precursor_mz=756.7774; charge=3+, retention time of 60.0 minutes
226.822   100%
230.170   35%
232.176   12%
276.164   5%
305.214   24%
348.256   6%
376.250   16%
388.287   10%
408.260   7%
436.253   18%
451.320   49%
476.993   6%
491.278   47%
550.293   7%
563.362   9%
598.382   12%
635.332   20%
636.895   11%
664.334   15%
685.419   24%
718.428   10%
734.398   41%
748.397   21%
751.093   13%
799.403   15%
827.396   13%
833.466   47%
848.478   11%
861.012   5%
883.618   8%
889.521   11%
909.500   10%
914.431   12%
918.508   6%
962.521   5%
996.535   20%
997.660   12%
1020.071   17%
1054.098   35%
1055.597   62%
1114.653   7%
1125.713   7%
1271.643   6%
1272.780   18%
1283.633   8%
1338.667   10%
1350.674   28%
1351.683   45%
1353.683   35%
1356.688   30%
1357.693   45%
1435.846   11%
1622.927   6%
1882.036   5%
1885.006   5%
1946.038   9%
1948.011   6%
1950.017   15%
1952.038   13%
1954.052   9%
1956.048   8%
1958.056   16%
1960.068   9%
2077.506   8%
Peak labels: 451.320 y1 +K(+304.21) | 883.618 y2 +K(+304.21) | 997.660 y3 +N | 1125.713 y4 +Q | 563.362 y4^2+ | 1272.780 y5 +F | 636.895 y5^2+ | 1435.846 y6 +Y | 718.428 y6^2+ | 861.012 y9^2+ +SVV | 889.521 y10^2+ +G | 376.250 b1 +(+304.21)-A | 491.278 b2 +D | 635.332 b4 +GS | 734.398 b5 +V | 833.466 b6 +V | 996.535 b7 +Y | 1271.643 b9 +FQ | 909.500 b11^2+ +NK(+304.21) | 348.256 a1 | 751.093 p-NH3^3+ | 305.214 intact tag
First choice: (+304.21)-ADGSVVYFQNK(+304.21)K(+304.21) - near certain, 99%
Modified residues: a TMTpro tag on the N-terminus, a TMTpro tag on K11 and a TMTpro tag on K12; Chemical formula: C85[13C]21H169N19[15N]6O28; Calculated monoisotopic mass: 2267.3096 Da; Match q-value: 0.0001; Protein: Uncharacterized protein (Bd0810, Q6MPN8); Organism: Bdellovibrio bacteriovorus; Measured neutral mass: 2267.310 Da
Apparently also in the isolation window: (+304.21)-MNNYSFK(+304.21) [z=2] - 550.293 b2 | 598.382 y2 | 664.334 b3 | 685.419 y3 | 827.396 b4 | 848.478 y4 | 914.431 b5 | 962.521 y5

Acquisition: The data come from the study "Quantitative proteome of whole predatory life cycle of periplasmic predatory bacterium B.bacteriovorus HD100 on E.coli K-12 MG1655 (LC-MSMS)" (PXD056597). This one is from Bdellovibrio bacteriovorus HD100. Conditions of this sample: strain: HD100 and K-12 MG1655; material: cell pellet; genotype: wild type; medium: Ca/HEPES buffer. The sample was digested using trypsin. Acquisition was done on Orbitrap Fusion Lumos.